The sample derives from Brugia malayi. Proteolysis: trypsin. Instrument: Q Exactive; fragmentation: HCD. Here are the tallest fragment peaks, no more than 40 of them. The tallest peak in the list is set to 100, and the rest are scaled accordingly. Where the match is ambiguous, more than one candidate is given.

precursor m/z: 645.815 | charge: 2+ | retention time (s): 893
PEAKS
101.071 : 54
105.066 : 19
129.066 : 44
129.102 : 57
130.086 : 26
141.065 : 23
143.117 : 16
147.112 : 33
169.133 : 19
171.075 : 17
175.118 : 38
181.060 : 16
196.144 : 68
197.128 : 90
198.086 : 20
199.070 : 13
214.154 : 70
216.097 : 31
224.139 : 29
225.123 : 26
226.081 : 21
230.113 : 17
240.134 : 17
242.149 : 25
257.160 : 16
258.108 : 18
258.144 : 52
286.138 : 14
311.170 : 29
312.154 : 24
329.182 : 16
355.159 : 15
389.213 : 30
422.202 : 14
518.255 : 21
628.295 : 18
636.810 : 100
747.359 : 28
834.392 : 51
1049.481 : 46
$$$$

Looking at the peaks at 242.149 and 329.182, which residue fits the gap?
Peak-to-peak difference 87.033; matches serine (S), residue mass 87.032.

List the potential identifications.
QLSQSTQENQK (99%)

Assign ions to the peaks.
a1 = 101.071; y1-H2O = 129.102; y1-NH3 = 130.086; y1 = 147.112; int(SQ-H2O) = 198.086; a2 = 214.154; int(SQ) = 216.097; b2-H2O = 224.139; b2-NH3 = 225.123; int(TQ) = 230.113; b2 = 242.149; y2-H2O = 257.160; int(QE) = 258.108; y2-NH3 = 258.144; b3-H2O = 311.170; b3-NH3 = 312.154; b3 = 329.182; y3 = 389.213; y4 = 518.255; b6-NH3 = 628.295; prec-H2O^2 = 636.810; y6 = 747.359; y7 = 834.392; y9 = 1049.481

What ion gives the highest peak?
The signal at m/z 636.810 is annotated prec-H2O^2: the whole peptide after loss of water.

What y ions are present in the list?
y1, y3, y4, y6, y7 and y9.

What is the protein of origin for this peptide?
AP-2 complex subunit alpha (bma-apa-2, A0A0H5S0G8), residues 837 to 847.